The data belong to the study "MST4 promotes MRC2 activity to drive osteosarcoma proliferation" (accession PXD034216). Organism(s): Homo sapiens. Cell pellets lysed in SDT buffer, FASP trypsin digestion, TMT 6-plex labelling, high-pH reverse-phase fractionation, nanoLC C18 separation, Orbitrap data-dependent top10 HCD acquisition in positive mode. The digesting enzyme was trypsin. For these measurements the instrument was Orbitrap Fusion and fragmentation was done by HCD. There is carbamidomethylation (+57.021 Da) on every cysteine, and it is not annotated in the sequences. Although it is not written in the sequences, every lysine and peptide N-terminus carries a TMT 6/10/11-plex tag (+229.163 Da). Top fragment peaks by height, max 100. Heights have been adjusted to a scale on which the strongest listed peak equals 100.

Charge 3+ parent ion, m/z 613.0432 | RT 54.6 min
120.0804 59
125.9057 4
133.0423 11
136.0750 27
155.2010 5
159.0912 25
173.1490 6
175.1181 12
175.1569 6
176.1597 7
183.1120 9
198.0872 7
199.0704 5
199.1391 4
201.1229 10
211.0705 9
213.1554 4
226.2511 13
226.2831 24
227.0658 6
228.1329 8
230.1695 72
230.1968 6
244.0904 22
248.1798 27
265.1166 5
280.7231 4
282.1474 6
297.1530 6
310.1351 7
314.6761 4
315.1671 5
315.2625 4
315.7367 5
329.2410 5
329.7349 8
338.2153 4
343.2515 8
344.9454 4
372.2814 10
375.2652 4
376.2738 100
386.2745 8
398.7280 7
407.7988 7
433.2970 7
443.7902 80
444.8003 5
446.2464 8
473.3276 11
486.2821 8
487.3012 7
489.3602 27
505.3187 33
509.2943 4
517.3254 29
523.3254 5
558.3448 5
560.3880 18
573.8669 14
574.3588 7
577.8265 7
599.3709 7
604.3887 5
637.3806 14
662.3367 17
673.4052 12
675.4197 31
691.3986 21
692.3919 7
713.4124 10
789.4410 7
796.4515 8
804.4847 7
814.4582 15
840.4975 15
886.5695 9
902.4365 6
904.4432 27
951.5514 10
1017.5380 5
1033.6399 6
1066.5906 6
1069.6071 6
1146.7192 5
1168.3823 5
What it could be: {"KALDFLWEK": "secure"}
Molecular formula: C80[13C]12H144N15[15N]3O20; Error: -2.2 ppm; Cleavages seen: 7 of 8; Protein: ER degradation-enhancing alpha-mannosidase-like protein 3 (EDEM3, Q9BZQ6); Organism: Homo sapiens; Precursor neutral mass: 1836.108 Da
Fragment assignments: y1 at 376.2738; y2 at 505.3187; y3 at 691.3986; y4 at 804.4847; y5 at 951.5514; y6 at 1066.5906; b2++ at 329.7349; b3++ at 386.2745; b4 at 886.5695; b4++ at 443.7902; b5 at 1033.6399; b5++ at 517.3254; b6 at 1146.7192; b6++ at 573.8669; y2-H2O at 487.3012; F immonium at 120.0804; W immonium at 159.0912; cleaved tag at 230.1695